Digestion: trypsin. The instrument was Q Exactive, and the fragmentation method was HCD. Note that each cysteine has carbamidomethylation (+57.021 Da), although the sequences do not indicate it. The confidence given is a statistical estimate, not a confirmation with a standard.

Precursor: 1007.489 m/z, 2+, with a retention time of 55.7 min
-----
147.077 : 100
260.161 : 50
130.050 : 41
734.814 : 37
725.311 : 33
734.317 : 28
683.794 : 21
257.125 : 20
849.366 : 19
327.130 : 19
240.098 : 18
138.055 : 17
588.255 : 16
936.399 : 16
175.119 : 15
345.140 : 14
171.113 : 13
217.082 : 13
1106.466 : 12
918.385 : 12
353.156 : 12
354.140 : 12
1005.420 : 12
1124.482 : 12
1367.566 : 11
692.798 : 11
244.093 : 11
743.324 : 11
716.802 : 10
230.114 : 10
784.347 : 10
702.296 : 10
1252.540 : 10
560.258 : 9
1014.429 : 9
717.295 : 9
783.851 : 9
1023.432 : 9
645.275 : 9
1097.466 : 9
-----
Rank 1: QQNPHGGFSSTQDTVVALQ
Confidence: very likely, 90%
Mods: none
Intensity explained: 79%
Bond coverage: 5 of 18
Measured neutral mass: 2012.963 Da
Peptide ends: one end was not made by the enzyme
Order taken from the database: N3-D13, V15-A17
Assigned peaks:
-----
147.077 : 100 (y1)
260.161 : 50 (y2)
130.050 : 41 (y1-NH3)
734.814 : 37 (b14-NH3^2)
725.311 : 33 (unassigned)
734.317 : 28 (b14-H2O^2)
683.794 : 21 (b13-H2O^2)
257.125 : 20 (b2)
849.366 : 19 (b8-NH3)
327.130 : 19 (int. TQD-H2O)
240.098 : 18 (b2-NH3)
138.055 : 17 (unassigned)
588.255 : 16 (b5-NH3)
936.399 : 16 (b9-NH3)
175.119 : 15 (unassigned)
345.140 : 14 (int. TQD)
171.113 : 13 (int. VA)
217.082 : 13 (int. DT)
1106.466 : 12 (unassigned)
918.385 : 12 (unassigned)
353.156 : 12 (b3-H2O)
354.140 : 12 (b3-NH3)
1005.420 : 12 (unassigned)
1124.482 : 12 (b11-NH3)
1367.566 : 11 (b13-NH3)
692.798 : 11 (b13^2)
244.093 : 11 (int. QD)
743.324 : 11 (b14^2)
716.802 : 10 (unassigned)
230.114 : 10 (int. TQ)
784.347 : 10 (b15-NH3^2)
702.296 : 10 (b7-NH3)
1252.540 : 10 (b12-NH3)
560.258 : 9 (unassigned)
1014.429 : 9 (unassigned)
717.295 : 9 (unassigned)
783.851 : 9 (b15-H2O^2)
1023.432 : 9 (b10-NH3)
645.275 : 9 (b6-NH3)
1097.466 : 9 (unassigned)
-----